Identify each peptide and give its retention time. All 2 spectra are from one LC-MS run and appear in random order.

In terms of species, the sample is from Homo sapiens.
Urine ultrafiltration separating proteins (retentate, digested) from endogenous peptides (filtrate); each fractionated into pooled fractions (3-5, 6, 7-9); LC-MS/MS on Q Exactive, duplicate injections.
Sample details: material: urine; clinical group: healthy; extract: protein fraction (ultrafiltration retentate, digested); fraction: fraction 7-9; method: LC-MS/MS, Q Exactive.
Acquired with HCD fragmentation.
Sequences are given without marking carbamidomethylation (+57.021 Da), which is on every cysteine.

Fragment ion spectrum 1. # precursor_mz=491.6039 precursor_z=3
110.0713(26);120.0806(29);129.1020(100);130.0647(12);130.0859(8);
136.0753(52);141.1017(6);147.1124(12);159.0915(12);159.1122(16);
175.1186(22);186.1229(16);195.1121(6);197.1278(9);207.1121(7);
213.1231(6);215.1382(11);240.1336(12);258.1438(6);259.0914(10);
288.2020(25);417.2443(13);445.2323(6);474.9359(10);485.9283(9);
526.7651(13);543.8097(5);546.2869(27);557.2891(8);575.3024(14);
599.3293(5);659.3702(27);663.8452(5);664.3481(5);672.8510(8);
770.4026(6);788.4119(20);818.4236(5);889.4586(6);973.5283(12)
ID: KEEIGKELEELR (confident)
Assignments: 175.1186 -> y1; 240.1336 -> b2-H2O; 258.1438 -> b2; 288.2020 -> y2; 417.2443 -> y3; 485.9283 -> prec-NH3 3+; 543.8097 -> y9 2+; 546.2869 -> y4; 557.2891 -> b5; 599.3293 -> y10-H2O 2+; 659.3702 -> y5; 663.8452 -> y11-H2O 2+; 664.3481 -> y11-H2O 2+ 13C; 672.8510 -> y11 2+; 770.4026 -> y6-H2O; 788.4119 -> y6; 973.5283 -> y8
Elution time: 27.0 minutes

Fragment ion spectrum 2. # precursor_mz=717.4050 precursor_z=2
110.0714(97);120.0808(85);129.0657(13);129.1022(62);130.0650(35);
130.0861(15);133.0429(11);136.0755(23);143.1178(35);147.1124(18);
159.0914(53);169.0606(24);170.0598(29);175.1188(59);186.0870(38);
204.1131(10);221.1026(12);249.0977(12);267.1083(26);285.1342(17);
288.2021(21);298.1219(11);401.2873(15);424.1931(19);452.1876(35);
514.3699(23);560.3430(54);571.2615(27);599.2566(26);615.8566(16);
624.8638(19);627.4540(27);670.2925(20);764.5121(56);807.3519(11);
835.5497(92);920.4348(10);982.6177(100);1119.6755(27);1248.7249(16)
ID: GQEHFAHLLILR (confident)
Assignments: 110.0714 -> immonium H; 120.0808 -> immonium F; 169.0606 -> b2-NH3; 175.1188 -> y1; 186.0870 -> b2; 249.0977 -> int. EH-H2O; 267.1083 -> int. EH; 285.1342 -> int. HF; 288.2021 -> y2; 401.2873 -> y3; 424.1931 -> a4; 452.1876 -> b4; 514.3699 -> y4; 560.3430 -> y9 2+; 571.2615 -> a5; 599.2566 -> b5; 615.8566 -> y10-H2O 2+; 624.8638 -> y10 2+; 627.4540 -> y5; 670.2925 -> b6; 764.5121 -> y6; 807.3519 -> b7; 835.5497 -> y7; 920.4348 -> b8; 982.6177 -> y8; 1119.6755 -> y9; 1248.7249 -> y10
Elution time: 31.7 minutes